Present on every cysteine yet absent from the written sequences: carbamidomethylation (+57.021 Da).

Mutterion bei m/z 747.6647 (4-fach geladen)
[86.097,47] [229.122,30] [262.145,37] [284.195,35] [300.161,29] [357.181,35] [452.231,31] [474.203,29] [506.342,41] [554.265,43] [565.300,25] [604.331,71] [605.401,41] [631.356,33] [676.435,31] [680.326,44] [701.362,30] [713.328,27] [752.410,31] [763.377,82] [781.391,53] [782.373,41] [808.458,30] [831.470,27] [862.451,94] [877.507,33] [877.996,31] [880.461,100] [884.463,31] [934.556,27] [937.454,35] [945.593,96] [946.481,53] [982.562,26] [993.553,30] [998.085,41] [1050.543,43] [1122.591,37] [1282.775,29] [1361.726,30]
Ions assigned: 506.342 y4 | 605.401 y5 | 676.435 y6 | 1282.775 y12 | 877.507 y16^2 | 998.085 y19^2 | 808.458 y23^3 | 452.231 b4 | 565.300 b5 | 680.326 b6 | 781.391 b7 | 880.461 b8 | 993.553 b9 | 1050.543 b10 | 763.377 b7-H2O | 862.451 b8-H2O | 357.181 int(VQE) | 86.097 Imm-L/I
Interpretation: NLSHLDTVLGALDVQEHSLGVLAVLFVK
Confidence: fairly high, 90%
Theoretical neutral mass: 2986.6492 Da | Matched intensity: 50% | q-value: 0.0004 | Source protein: COP9 signalosome complex subunit 3 (COPS3, Q9UNS2) | Position in protein: 38-65 | Species: Homo sapiens

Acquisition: Sample organism: Homo sapiens. The sample was digested using trypsin. Measured on TripleTOF 5600.